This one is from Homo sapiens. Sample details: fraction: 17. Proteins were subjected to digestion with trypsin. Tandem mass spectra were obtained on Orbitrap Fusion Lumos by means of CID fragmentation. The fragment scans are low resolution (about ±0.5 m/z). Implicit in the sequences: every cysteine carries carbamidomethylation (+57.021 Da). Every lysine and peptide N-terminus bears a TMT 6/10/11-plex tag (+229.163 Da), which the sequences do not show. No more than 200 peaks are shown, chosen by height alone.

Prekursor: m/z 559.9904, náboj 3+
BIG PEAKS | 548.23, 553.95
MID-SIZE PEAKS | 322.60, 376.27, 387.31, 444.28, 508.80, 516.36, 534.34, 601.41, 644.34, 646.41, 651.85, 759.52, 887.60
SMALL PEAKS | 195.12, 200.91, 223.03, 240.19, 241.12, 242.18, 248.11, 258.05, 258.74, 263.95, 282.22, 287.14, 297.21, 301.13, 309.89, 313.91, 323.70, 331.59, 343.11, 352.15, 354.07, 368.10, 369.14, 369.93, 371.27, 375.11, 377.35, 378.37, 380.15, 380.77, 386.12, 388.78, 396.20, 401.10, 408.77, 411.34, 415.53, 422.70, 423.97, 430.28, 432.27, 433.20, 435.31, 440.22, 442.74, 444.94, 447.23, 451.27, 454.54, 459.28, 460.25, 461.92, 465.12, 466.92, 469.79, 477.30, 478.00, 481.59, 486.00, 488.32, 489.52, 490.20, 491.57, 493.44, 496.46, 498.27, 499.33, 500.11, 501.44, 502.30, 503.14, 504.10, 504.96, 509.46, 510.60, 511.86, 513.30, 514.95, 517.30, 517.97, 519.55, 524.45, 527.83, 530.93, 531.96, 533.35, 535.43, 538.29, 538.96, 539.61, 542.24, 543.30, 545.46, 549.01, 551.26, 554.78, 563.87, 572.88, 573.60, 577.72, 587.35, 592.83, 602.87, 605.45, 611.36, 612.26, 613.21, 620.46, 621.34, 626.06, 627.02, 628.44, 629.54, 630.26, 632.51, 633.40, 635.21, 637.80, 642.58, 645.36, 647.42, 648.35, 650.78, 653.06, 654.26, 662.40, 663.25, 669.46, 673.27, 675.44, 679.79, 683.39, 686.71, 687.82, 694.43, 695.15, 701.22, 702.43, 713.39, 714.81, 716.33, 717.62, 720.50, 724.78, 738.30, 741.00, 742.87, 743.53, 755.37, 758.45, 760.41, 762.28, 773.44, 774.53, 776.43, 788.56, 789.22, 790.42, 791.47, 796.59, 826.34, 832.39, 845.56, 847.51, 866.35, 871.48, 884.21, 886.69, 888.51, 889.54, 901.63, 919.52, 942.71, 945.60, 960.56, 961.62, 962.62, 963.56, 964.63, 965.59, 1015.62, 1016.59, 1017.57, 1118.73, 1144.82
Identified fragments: 553.95 p-H2O+++, 508.80 y(7)++, 601.41 b(9)++, 651.85 b(10)++, 376.27 y(1), 644.34 b(4)-H2O or y(4)-NH3, 662.40 b(4), 1016.59 y(7), 477.30 y(2), 444.94 y(6)++, 774.53 y(5), 377.35 y(1) isotope, 663.25 b(4) isotope
ID: GFIDQNLSPTK
Est. probability: 70%
Precursor neutral mass: 1676.949 Da